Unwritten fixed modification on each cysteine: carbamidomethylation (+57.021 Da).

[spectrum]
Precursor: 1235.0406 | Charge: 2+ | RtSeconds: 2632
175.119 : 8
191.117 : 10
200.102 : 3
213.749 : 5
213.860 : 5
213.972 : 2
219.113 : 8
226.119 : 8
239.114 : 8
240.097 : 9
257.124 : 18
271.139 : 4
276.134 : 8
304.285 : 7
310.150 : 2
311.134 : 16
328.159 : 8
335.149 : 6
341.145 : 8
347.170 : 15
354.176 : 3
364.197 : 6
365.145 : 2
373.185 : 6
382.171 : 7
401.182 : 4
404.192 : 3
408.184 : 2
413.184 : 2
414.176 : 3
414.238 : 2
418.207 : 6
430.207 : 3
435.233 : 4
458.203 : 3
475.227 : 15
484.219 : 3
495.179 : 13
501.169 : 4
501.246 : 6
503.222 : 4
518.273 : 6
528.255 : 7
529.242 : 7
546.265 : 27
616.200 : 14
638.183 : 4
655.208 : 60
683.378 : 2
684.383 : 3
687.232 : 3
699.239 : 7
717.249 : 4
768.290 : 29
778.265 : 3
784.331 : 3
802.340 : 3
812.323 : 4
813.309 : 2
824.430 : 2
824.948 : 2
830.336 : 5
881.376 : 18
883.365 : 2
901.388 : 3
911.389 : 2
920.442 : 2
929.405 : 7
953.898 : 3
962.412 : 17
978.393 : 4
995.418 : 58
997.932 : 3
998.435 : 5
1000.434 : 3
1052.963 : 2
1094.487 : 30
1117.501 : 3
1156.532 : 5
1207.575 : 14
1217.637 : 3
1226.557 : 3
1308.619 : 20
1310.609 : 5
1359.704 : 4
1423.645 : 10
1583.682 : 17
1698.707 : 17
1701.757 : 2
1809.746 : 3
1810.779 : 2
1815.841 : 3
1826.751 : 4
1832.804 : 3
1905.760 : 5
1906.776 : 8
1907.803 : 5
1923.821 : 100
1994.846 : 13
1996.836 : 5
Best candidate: AFQQAPQDCDTLVNLICCCR
Posterior probability: 0.99
Explained intensity: 74%; Source protein: Coatomer epsilon subunit protein (TGGT1_244390, S7VTV8); Protein positions: 238-257; Neutral mass: 2468.067 Da; Order taken from the database: A1-F2
Fragment matches: 175.119 (y1); 335.149 (y2); 495.179 (y3); 655.208 (y4); 768.290 (y5); 881.376 (y6); 995.418 (y7); 1094.487 (y8); 1207.575 (y9); 1308.619 (y10); 1423.645 (y11); 1583.682 (y12); 1698.707 (y13); 1826.751 (y14); 1923.821 (y15); 962.412 (y15 2+); 1994.846 (y16); 997.932 (y16 2+); 219.113 (b2); 347.170 (b3); 475.227 (b4); 546.265 (b5); 638.183 (y4-NH3); 978.393 (y7-NH3); 1809.746 (y14-NH3); 1906.776 (y15-NH3); 953.898 (y15-NH3 2+); 1052.963 (y17-H2O 2+); 458.203 (b4-NH3); 528.255 (b5-H2O); 529.242 (b5-NH3); 191.117 (a2); 518.273 (a5); 200.102 (int. QA); 226.119 (int. PQ); 257.124 (int. QQ); 276.134 (int. FQ); 328.159 (int. QQA); 341.145 (int. PQD); 404.192 (int. FQQ); 501.246 (int. NLIC); 616.200 (int. PQDCD); 717.249 (int. PQDCDT); 998.435 (y16 2+ iso1)

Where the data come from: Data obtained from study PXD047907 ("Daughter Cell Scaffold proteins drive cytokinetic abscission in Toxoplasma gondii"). Sample source (organism): Toxoplasma gondii GT1. Recorded for this sample: material: tachyzoites. The protein sample was treated with trypsin for digestion. Acquisition instrument: Q Exactive.